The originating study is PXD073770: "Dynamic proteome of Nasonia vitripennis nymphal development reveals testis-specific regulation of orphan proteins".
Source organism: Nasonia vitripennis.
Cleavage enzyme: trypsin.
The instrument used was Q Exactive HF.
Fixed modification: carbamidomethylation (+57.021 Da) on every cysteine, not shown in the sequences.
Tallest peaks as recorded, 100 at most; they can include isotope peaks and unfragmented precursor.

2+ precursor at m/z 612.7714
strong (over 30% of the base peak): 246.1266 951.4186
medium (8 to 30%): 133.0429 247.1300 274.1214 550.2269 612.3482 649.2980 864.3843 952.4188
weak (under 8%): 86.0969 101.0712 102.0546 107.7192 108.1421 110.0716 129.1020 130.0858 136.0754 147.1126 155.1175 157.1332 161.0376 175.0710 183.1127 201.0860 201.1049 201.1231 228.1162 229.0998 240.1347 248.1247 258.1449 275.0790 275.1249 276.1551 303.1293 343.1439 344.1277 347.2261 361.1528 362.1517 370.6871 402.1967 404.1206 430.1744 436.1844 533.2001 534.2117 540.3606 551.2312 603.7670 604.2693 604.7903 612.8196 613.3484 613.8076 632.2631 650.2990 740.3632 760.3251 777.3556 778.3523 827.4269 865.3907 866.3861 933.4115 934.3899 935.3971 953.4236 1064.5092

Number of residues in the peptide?
A total of 10 residues.

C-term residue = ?
K, that is, lysine.

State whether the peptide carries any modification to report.
None.

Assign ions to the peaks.
147.1126 y1, 276.1551 y2, 436.1844 y3, 550.2269 y4, 649.2980 y5, 777.3556 y6, 864.3843 y7, 951.4186 y8, 1064.5092 y9, 274.1214 b2, 361.1528 b3, 129.1020 y1-H2O, 130.0858 y1-NH3, 258.1449 y2-H2O, 533.2001 y4-NH3, 632.2631 y5-NH3, 760.3251 y6-NH3, 933.4115 y8-H2O, 934.3899 y8-NH3, 343.1439 b3-H2O, 430.1744 b4-H2O, 133.0429 a1, 246.1266 a2, 603.7670 parent-H2O++, 175.0710 int. SS, 183.1127 int. IS-H2O, 201.1231 int. IS, 275.0790 int. NC, 303.1293 int. SSQ, 402.1967 int. SSQV, 404.1206 int. NCE, 86.0969 L/I immonium, 101.0712 Q immonium, 102.0546 E immonium, 247.1300 a2 isotope, 275.1249 b2 isotope, 551.2312 y4 isotope, 604.2693 parent-H2O++ isotope, 650.2990 y5 isotope, 778.3523 y6 isotope, 865.3907 y7 isotope, 935.3971 y8-NH3 isotope, 952.4188 y8 isotope, 953.4236 y8 2nd isotope

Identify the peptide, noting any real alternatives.
CISSQVNCEK (almost certain, 99%)

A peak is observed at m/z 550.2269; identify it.
Identity of m/z 550.2269: y4 - the last 4 residues (NCEK), charge 1+.

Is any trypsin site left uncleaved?
Zero missed sites.